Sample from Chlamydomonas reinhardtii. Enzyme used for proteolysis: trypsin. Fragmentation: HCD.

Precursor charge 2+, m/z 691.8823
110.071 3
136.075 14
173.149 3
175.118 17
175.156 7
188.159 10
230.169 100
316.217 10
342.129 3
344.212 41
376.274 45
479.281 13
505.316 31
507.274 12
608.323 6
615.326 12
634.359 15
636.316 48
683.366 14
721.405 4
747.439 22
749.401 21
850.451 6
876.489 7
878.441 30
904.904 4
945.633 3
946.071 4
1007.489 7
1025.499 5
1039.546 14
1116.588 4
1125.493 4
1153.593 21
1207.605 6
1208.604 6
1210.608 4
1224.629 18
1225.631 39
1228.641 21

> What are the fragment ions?
376.274 y1 +K[TMT6plex], 505.316 y2 +E, 634.359 y3 +E, 747.439 y4 +L, 876.489 y5 +E, 1039.546 y6 +Y, 344.212 b1 +[TMT6plex]-N, 507.274 b2 +Y, 636.316 b3 +E, 749.401 b4 +L, 878.441 b5 +E, 1007.489 b6 +E, 316.217 a1, 479.281 a2, 608.323 a3, 721.405 a4, 850.451 a5, 683.366 prec-17^2+, 136.075 Y immonium, 230.169 whole tag

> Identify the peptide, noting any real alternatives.
[TMT6plex]-NYELEEK[TMT6plex]
Assignment confidence: firm, 99%

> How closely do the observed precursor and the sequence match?
The computed m/z is 691.8820; the error is therefore +0.4 ppm.

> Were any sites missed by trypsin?
Count: 0.

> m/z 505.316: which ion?
m/z 505.316 is identified as y2, representing the last 2 residues (EK), charge 1+.

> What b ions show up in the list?
b1, b2, b3, b4, b5 and b6.